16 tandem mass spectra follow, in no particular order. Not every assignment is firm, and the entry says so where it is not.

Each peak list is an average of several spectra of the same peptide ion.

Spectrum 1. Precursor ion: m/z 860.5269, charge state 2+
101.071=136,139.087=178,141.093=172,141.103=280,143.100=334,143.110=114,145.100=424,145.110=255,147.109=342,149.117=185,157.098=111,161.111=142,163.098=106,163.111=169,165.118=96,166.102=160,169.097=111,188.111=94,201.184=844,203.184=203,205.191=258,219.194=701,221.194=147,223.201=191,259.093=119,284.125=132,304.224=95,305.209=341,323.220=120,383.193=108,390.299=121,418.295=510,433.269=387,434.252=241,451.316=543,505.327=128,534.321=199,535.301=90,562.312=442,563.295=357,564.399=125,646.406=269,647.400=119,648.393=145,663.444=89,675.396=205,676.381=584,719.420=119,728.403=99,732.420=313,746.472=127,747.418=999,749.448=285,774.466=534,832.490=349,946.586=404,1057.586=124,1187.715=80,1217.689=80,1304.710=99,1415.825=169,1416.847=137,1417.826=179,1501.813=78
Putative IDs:
1. [iTRAQ8plex]-IDLQPGEVIK[iTRAQ8plex] (0.99)
Bonds covered: 7 of 9
Matched peaks: 451.32 (y1), 774.47 (b4), 418.30 (b1), 946.59 (y6), 832.49 (y5-NH3), 305.21 (intact tag), 646.41 (b3), 101.07 (immonium Q), 284.13 (int PGE), 505.33 (a2), 746.47 (a4), 564.40 (y2), 1057.59 (b7), 390.30 (a1), 647.40 (b3 13C), 383.19 (int PGEV), 1187.72 (y8)

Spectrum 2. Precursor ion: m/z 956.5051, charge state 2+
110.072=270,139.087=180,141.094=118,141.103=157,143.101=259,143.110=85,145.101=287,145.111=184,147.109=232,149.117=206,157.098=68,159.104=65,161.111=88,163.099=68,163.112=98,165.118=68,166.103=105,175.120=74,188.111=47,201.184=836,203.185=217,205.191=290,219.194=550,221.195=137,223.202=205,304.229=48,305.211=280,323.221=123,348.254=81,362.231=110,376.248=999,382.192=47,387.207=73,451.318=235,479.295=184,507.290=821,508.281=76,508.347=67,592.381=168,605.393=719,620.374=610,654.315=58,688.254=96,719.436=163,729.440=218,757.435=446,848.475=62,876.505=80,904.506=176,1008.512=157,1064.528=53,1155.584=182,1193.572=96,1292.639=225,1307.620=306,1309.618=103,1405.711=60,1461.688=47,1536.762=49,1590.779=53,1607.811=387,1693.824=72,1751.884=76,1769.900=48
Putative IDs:
1. [iTRAQ8plex]-AMLHFC[Carbamidomethyl]ENPGK[iTRAQ8plex] (0.99)
Bonds covered: 10 of 10
Matched peaks: 376.25 (b1), 507.29 (b2), 605.39 (y3), 620.37 (b3), 757.44 (b4), 1307.62 (b8), 305.21 (intact tag), 110.07 (immonium H), 451.32 (y1), 1292.64 (y8), 729.44 (a4), 479.30 (a2), 1155.58 (y7), 904.51 (b5), 592.38 (a3), 719.44 (y4), 1008.51 (y6), 1193.57 (b7), 348.25 (a1), 876.51 (a5), 508.35 (y2), 848.48 (y5), 1405.71 (y9), 654.32 (b8^2), 1064.53 (b6), 1536.76 (y10), 1461.69 (b10), 382.19 (int MLH)

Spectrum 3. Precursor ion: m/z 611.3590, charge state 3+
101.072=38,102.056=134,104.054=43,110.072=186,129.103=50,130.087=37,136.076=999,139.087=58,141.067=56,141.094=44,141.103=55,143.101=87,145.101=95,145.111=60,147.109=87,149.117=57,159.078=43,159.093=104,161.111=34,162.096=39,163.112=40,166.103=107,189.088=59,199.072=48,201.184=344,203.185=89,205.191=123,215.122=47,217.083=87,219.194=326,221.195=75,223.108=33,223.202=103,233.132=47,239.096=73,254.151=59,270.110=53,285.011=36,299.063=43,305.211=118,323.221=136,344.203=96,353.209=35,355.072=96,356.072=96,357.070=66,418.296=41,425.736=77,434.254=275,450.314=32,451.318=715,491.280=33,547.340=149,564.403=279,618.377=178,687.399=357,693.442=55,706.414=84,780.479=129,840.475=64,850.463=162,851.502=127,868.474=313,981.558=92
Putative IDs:
1. [iTRAQ8plex]-EIASYLASELK[iTRAQ8plex] (0.99)
Bonds covered: 9 of 10
Matched peaks: 136.08 (immonium Y), 451.32 (y1), 687.40 (b4-H2O), 868.47 (b5), 564.40 (y2), 434.25 (b1), 618.38 (b3), 850.46 (b5-H2O), 547.34 (b2), 102.06 (immonium E), 780.48 (y4), 305.21 (intact tag), 981.56 (b6), 217.08 (int SE), 840.48 (a5), 189.09 (int SE-CO), 141.07 (int AS-H2O), 693.44 (y3), 199.07 (int SE-H2O), 159.08 (int AS)

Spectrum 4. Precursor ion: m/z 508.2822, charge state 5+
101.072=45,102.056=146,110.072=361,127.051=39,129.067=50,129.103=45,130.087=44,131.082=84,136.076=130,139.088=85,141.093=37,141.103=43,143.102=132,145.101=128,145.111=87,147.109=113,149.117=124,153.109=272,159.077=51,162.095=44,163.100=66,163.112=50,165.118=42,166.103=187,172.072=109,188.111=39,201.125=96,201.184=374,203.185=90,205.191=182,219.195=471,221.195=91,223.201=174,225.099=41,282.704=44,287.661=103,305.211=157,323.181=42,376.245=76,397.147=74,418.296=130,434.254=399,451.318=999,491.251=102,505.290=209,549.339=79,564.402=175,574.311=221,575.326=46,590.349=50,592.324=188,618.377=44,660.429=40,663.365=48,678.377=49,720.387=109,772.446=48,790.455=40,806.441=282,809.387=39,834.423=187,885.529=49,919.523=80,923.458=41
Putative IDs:
1. [iTRAQ8plex]-EASAGNFADLLAHSDGLIK[iTRAQ8plex] (0.90)
Bonds covered: 8 of 18
Matched peaks: 451.32 (y1), 434.25 (b1), 110.07 (immonium H), 806.44 (a6), 574.31 (b3-H2O), 505.29 (b2), 592.32 (b3), 834.42 (b6), 564.40 (y2), 305.21 (intact tag), 102.06 (immonium E), 720.39 (b5), 919.52 (y6-NH3), 397.15 (int HSDG), 678.38 (y17^3), 663.37 (b4), 282.70 (y2^2)

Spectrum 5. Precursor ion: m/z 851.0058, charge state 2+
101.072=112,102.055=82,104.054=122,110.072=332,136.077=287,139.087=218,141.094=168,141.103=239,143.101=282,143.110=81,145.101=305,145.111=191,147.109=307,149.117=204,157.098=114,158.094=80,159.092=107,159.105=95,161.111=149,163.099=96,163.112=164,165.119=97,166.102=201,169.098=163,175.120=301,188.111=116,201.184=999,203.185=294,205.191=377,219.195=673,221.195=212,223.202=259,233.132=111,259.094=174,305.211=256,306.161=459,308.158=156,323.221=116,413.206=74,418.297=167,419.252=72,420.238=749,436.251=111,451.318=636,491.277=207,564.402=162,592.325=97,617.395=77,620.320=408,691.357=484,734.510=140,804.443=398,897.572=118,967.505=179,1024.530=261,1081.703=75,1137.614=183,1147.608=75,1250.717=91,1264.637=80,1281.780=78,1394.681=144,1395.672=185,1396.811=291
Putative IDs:
1. [iTRAQ8plex]-DAEALYGLLK[iTRAQ8plex] (0.99)
Bonds covered: 9 of 9
Matched peaks: 420.24 (b1), 451.32 (y1), 691.36 (b4), 620.32 (b3), 804.44 (b5), 136.08 (immonium Y), 1024.53 (b7), 305.21 (intact tag), 491.28 (b2), 1137.61 (b8), 967.51 (b6), 564.40 (y2), 734.51 (y4), 897.57 (y5), 592.33 (a3), 102.06 (immonium E), 1281.78 (y9), 1081.70 (y7)

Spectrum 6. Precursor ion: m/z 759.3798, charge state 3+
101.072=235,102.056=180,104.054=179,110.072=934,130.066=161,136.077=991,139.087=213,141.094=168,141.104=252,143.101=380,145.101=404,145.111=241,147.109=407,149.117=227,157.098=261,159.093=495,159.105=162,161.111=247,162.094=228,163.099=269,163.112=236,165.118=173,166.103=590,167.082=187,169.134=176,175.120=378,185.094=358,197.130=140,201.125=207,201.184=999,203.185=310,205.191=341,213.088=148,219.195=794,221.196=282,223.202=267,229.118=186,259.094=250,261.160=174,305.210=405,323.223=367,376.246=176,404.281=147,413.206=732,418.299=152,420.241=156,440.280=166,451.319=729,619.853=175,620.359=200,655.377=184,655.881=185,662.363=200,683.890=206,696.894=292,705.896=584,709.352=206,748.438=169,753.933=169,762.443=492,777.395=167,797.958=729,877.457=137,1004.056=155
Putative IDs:
1. [iTRAQ8plex]-DASELGYDGIEIWGGRPH (0.60)
Matched peaks: 136.08 (immonium Y), 110.07 (immonium H), 159.09 (immonium W), 305.21 (intact tag), 709.35 (y6), 102.06 (immonium E), 420.24 (b1), 877.46 (b6)

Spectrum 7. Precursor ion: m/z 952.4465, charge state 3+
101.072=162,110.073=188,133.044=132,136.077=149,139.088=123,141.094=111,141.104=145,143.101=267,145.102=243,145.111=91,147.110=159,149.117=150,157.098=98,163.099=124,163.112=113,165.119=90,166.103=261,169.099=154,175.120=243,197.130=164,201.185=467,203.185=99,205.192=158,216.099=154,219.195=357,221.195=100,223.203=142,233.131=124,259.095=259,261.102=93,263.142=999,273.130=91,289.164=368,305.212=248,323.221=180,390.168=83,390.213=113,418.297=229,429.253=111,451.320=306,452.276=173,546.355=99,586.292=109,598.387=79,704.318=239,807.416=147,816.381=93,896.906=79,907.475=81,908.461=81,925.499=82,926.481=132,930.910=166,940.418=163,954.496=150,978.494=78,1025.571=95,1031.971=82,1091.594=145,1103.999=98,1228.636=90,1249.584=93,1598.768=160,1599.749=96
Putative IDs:
1. [iTRAQ8plex]-IQSGGC[Carbamidomethyl]AIHC[Carbamidomethyl]QDC[Carbamidomethyl]SISQLC[Carbamidomethyl]IPF (0.90)
Bonds covered: 9 of 21
Matched peaks: 263.14 (y2), 305.21 (intact tag), 418.30 (b1), 110.07 (immonium H), 930.91 (b14-H2O^2), 101.07 (immonium Q), 1091.59 (b8), 133.04 (immonium C(cam)), 546.36 (b2), 1104.00 (b17^2), 816.38 (b12^2), 1228.64 (b9), 907.48 (b6), 978.49 (b7)

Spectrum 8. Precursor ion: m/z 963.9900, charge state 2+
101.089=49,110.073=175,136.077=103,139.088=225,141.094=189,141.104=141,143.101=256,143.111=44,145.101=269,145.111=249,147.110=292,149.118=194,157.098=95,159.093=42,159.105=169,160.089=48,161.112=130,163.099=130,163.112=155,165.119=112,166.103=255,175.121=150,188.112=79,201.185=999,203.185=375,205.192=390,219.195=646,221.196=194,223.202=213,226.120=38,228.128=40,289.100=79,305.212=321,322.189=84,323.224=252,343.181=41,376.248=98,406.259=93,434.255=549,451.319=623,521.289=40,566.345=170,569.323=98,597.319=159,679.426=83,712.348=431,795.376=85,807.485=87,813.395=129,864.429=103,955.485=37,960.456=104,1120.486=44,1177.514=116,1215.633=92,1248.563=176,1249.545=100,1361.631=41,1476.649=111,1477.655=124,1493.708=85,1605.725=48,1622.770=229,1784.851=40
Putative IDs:
1. [iTRAQ8plex]-EYDTFC[Carbamidomethyl]GAIDK[iTRAQ8plex] (0.99)
Bonds covered: 10 of 10
Matched peaks: 451.32 (y1), 434.26 (b1), 712.35 (b3), 305.21 (intact tag), 1248.56 (b8), 566.35 (y2), 597.32 (b2), 813.40 (b4), 1477.66 (b10 13C), 1177.51 (b7), 1476.65 (b10), 960.46 (b5), 136.08 (immonium Y), 569.32 (a2), 406.26 (a1), 1215.63 (y8), 807.49 (y5), 1493.71 (y10), 795.38 (b4-H2O), 679.43 (y3), 289.10 (int C[Carbamidomethyl]GA), 1120.49 (b6), 1361.63 (b9), 955.49 (p-NH3^2)

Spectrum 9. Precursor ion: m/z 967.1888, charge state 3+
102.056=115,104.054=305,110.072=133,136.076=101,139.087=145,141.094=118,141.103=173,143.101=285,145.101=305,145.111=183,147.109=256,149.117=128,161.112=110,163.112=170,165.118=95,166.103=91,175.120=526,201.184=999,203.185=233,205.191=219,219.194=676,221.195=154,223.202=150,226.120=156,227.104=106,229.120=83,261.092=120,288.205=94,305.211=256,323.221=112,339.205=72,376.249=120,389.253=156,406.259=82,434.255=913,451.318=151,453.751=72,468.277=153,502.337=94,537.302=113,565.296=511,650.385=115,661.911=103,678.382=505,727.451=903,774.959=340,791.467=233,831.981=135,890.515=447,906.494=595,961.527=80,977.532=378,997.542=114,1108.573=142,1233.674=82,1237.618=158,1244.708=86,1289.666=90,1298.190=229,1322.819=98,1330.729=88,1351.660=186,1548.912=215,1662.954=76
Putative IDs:
1. [iTRAQ8plex]-EMLLDAMENPEK[iTRAQ8plex]YPQLTIR (0.99)
Bonds covered: 16 of 18
Matched peaks: 434.26 (b1), 727.45 (y6), 906.49 (b5), 175.12 (y1), 565.30 (b2), 678.38 (b3), 890.52 (y7), 977.53 (b6), 774.96 (y10^2), 104.05 (immonium M), 305.21 (intact tag), 791.47 (b4), 1548.91 (y10), 1351.66 (b9), 1237.62 (b8), 389.25 (y3), 226.12 (int PQ), 1108.57 (b7), 831.98 (y11^2), 261.09 (int ME), 102.06 (immonium E), 650.39 (a3), 997.54 (y14^2), 537.30 (a2), 227.10 (int PE), 661.91 (y8^2), 136.08 (immonium Y), 1322.82 (y8), 502.34 (y4), 288.21 (y2), 229.12 (int LD), 406.26 (a1), 1662.95 (y11), 339.21 (int PQL)

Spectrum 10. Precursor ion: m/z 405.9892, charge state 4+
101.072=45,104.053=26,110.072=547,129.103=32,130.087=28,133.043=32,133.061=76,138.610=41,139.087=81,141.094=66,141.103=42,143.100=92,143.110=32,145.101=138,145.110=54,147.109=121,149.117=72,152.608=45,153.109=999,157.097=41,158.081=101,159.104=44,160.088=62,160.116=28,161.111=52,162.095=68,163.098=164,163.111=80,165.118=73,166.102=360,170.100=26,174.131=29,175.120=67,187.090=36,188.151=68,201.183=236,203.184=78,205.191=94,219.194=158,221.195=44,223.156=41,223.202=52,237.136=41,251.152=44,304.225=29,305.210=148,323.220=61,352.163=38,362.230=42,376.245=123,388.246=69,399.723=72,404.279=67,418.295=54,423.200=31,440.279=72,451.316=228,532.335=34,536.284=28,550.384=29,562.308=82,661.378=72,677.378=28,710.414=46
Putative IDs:
1. [iTRAQ8plex]-AADVHLC[Carbamidomethyl]VK[iTRAQ8plex] (0.99)
Bonds covered: 7 of 8
Matched peaks: 110.07 (immonium H), 451.32 (y1), 305.21 (intact tag), 376.25 (b1), 562.31 (b3), 661.38 (b4), 399.72 (b5^2), 710.41 (y3), 352.16 (int DVH), 133.04 (immonium C(cam)), 423.20 (int ADVH), 550.38 (y2), 536.28 (b7^2)

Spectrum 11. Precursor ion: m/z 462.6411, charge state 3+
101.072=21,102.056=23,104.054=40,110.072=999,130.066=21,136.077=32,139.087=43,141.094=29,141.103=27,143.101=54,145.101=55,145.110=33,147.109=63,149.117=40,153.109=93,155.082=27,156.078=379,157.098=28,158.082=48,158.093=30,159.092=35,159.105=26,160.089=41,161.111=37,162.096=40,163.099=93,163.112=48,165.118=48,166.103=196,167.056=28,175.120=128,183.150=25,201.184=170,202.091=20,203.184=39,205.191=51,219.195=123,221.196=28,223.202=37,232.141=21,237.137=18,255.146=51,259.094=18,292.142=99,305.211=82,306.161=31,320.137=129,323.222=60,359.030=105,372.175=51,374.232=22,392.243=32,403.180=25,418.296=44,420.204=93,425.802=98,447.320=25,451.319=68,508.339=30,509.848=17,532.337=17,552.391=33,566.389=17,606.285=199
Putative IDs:
1. [iTRAQ8plex]-IK[iTRAQ8plex]APIVH (0.99)
Bonds covered: 5 of 6
Matched peaks: 110.07 (immonium H), 156.08 (y1), 425.80 (b2^2), 305.21 (intact tag), 255.15 (y2), 418.30 (b1), 237.14 (y2-H2O), 509.85 (b4^2), 566.39 (b5^2)

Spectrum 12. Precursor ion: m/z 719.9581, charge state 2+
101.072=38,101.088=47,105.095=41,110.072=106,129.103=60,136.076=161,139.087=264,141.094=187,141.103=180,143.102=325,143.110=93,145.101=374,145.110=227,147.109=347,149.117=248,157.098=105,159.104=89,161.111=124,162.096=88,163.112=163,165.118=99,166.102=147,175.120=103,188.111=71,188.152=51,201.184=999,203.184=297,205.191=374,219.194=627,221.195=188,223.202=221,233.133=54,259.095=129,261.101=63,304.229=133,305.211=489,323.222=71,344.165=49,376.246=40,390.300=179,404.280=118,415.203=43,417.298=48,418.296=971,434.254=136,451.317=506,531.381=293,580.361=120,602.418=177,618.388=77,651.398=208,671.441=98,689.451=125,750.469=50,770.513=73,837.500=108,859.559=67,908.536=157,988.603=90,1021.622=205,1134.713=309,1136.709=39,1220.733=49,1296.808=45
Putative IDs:
1. [iTRAQ8plex]-IIASVAEK[iTRAQ8plex] (0.99)
Bonds covered: 7 of 7
Matched peaks: 418.30 (b1), 451.32 (y1), 305.21 (intact tag), 531.38 (b2), 651.40 (y3), 1021.62 (y7), 390.30 (a1), 602.42 (b3), 908.54 (y6), 689.45 (b4), 580.36 (y2), 837.50 (y5), 671.44 (b4-H2O), 988.60 (b7), 770.51 (b5-H2O), 859.56 (b6), 750.47 (y4)

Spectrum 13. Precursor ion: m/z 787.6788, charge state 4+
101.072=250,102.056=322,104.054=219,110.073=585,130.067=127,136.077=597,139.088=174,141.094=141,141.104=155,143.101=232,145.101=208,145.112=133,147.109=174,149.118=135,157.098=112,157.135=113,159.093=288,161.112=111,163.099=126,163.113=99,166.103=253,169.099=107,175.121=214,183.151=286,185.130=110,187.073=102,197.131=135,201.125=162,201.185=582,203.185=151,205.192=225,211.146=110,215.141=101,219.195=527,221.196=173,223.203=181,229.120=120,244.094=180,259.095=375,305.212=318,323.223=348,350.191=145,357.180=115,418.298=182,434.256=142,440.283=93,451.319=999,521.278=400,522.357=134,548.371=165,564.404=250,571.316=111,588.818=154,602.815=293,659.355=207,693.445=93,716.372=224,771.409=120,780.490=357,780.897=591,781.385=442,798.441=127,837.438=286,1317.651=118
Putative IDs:
1. [iTRAQ8plex]-EHAGVWGYLNELLAADNPISELK[iTRAQ8plex] (0.99)
Bonds covered: 14 of 22
Matched peaks: 451.32 (y1), 136.08 (immonium Y), 780.90 (b11^2), 110.07 (immonium H), 521.28 (b7^2), 780.49 (y4), 102.06 (immonium E), 305.21 (intact tag), 602.82 (b8^2), 159.09 (immonium W), 837.44 (b12^2), 564.40 (y2), 716.37 (b10^2), 659.36 (b9^2), 350.19 (b4^2), 434.26 (b1), 798.44 (b5), 357.18 (int LNE), 571.32 (b2), 693.45 (y3)

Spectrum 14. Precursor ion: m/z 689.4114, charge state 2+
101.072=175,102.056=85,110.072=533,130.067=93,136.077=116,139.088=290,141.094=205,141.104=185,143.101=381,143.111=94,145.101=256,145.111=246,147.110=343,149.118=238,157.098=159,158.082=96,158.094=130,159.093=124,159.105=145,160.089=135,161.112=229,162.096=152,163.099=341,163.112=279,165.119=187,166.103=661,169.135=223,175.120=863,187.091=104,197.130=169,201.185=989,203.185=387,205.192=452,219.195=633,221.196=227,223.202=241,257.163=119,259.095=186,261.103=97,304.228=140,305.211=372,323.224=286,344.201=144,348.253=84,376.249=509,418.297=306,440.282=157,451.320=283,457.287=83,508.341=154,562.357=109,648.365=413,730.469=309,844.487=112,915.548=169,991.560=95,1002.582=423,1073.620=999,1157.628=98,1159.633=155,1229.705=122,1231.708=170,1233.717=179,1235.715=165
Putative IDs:
1. [iTRAQ8plex]-ASGQPVFLVR (0.99)
Bonds covered: 6 of 9
Matched peaks: 175.12 (y1), 376.25 (b1), 1002.58 (y9), 648.37 (b4), 305.21 (intact tag), 730.47 (y6), 101.07 (immonium Q), 915.55 (y8), 158.09 (y1-NH3), 257.16 (y2-NH3), 844.49 (b6), 991.56 (b7), 348.25 (a1)

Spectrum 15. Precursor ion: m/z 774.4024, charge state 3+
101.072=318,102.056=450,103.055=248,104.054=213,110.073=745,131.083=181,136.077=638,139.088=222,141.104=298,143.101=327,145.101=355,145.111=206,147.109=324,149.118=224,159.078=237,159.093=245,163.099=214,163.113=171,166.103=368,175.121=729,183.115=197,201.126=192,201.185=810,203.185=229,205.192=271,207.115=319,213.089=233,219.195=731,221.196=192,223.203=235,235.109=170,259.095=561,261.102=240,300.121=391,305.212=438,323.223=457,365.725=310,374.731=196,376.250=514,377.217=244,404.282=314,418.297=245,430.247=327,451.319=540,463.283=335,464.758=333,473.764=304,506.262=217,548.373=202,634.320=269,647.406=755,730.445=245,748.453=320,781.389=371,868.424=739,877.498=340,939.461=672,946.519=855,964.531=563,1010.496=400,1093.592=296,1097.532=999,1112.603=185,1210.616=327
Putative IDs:
1. [iTRAQ8plex]-ASLATESFISAASFQETTR (0.99)
Bonds covered: 16 of 18
Matched peaks: 1097.53 (y10), 946.52 (b7-H2O), 647.41 (b4), 868.42 (y7), 175.12 (y1), 939.46 (y8), 964.53 (b7), 376.25 (b1), 102.06 (immonium E), 305.21 (intact tag), 1010.50 (y9), 781.39 (y6), 877.50 (b6), 463.28 (b2), 1210.62 (y11), 748.45 (b5), 101.07 (immonium Q), 1093.59 (b8-H2O), 634.32 (y5), 730.45 (b5-H2O), 377.22 (y3), 506.26 (y4), 548.37 (a3)

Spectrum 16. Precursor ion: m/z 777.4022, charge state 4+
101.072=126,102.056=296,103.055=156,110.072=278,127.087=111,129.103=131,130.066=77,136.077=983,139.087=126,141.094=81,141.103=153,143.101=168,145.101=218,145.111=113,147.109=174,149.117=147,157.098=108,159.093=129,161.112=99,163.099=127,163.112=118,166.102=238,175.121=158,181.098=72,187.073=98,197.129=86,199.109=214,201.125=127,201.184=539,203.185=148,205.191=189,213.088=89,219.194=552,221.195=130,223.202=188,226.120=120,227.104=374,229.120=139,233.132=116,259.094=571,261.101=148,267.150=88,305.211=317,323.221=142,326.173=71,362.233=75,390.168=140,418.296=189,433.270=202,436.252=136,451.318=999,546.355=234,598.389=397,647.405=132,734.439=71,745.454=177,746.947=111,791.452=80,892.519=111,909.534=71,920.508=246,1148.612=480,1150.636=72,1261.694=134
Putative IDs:
1. [iTRAQ8plex]-GAITSGELDIYPEYTGN[Deamidated]GAFFFK[iTRAQ8plex] (0.99)
Bonds covered: 13 of 22
Matched peaks: 451.32 (y1), 136.08 (immonium Y), 1148.61 (b9), 598.39 (y2), 305.21 (intact tag), 102.06 (immonium E), 920.51 (b7), 546.36 (b3), 433.27 (b2), 745.45 (y3), 390.17 (int YPE), 1261.69 (b10), 647.41 (b4), 892.52 (y4), 791.45 (b6), 362.23 (b1), 734.44 (b5)

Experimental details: Derived from Escherichia coli. The experiment used HCD for fragmentation.